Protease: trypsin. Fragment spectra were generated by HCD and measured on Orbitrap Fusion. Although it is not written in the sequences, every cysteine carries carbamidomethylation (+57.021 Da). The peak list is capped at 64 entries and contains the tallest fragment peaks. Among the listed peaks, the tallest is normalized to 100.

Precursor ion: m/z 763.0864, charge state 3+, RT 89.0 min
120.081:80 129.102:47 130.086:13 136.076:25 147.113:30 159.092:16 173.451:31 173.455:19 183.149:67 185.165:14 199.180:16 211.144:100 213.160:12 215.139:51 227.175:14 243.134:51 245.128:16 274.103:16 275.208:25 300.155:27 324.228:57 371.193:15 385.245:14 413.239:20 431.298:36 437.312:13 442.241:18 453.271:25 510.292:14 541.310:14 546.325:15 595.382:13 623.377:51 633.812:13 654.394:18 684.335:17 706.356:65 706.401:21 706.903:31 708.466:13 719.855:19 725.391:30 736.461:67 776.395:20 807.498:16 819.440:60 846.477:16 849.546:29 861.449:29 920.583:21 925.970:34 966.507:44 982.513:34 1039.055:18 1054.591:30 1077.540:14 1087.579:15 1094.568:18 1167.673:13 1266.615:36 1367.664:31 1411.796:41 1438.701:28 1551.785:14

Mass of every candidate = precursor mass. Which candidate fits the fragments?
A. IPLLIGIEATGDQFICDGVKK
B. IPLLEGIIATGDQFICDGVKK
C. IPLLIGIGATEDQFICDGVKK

Choice B (IPLLEGIIATGDQFICDGVKK). b and y ion matches: 23 for A, 28 for B and 15 for C.

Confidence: confident, 99%
What each peak is: 120.081 Imm-F, 129.102 y1-18, 130.086 y1-17, 147.113 y1, 183.149 a2, 199.180 int. LL-28, 211.144 b2, 215.139 int. LE-28, 227.175 int. LL, 243.134 int. LE, 274.103 int. TGD, 275.208 y2, 300.155 int. LEG, 324.228 b3, 413.239 int. LLEG, 431.298 y4, 437.312 b4, 453.271 int. PLLE, 510.292 int. PLLEG, 546.325 y5, 595.382 a6, 623.377 b6, 633.812 y11(2+), 684.335 y12(2+), 706.356 y6, 708.466 a7, 719.855 y13(2+), 725.391 y20(3+), 736.461 b7, 776.395 y14(2+), 819.440 y7, 849.546 b8, 861.449 y16(2+), 920.583 b9, 925.970 y17(2+), 966.507 y8, 982.513 y18(2+), 1039.055 y19(2+), 1077.540 y9-17, 1087.579 y20(2+), 1094.568 y9, 1266.615 y11, 1367.664 y12, 1438.701 y13, 1551.785 y14